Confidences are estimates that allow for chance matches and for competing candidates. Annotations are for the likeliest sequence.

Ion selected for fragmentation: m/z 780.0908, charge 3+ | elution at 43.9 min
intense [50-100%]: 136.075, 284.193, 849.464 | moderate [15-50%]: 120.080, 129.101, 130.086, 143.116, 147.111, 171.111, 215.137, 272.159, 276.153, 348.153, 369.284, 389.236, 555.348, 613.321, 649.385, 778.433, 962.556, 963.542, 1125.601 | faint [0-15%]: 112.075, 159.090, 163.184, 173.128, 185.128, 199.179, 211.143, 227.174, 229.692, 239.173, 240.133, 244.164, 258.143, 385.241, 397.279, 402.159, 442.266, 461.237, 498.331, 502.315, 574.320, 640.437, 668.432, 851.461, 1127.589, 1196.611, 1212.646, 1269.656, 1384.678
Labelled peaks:
m/z 147.111: y1
m/z 276.153: y2
m/z 389.236: y3
m/z 502.315: y4
m/z 649.385: y5
m/z 778.433: y6
m/z 849.464: y7
m/z 962.556: y8
m/z 1125.601: y9
m/z 1212.646: y10
m/z 1269.656: y11
m/z 1384.678: y12
m/z 171.111: b2
m/z 284.193: b3
m/z 397.279: b4
m/z 498.331: b5
m/z 555.348: b6
m/z 668.432: b7
m/z 129.101: y1-H2O
m/z 130.086: y1-NH3
m/z 258.143: y2-H2O
m/z 1196.611: b13-NH3
m/z 143.116: a2
m/z 369.284: a4
m/z 640.437: a7
m/z 185.128: int(AL)
m/z 199.179: int(LI-CO)
m/z 215.137: int(IT)
m/z 227.174: int(LI)
m/z 272.159: int(ITG)
m/z 348.153: int(AEF)
m/z 385.241: int(LITG)
m/z 402.159: int(TGQD)
m/z 461.237: int(LAEF)
m/z 120.080: imm(F)
m/z 136.075: imm(Y)
First choice: VALITGITGQDGSYLAEFLLEK 0.99
Mods: none | Formula: C107H172N24O34 | Mass error: +1.6 ppm | Intensity explained: 86% | Bond coverage: 18 of 21 | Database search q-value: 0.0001 | Precursor neutral mass: 2337.251 Da | Order not fixed by the main ion series: V1-A2, T8-Q10

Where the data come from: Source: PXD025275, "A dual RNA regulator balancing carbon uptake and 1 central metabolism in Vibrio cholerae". The sample comes from Vibrio cholerae O1 biovar El Tor str. N16961. Sample details: material: cell lysate immunoprecipitate; genotype: wild type with SPA-tagged vcdP over-expression plasmid; treatment: anti-FLAG pull-down; medium: LB; time: mid-log phase. The protease used was trypsin. Fragmentation was carried out by HCD, with Q Exactive Plus as the instrument.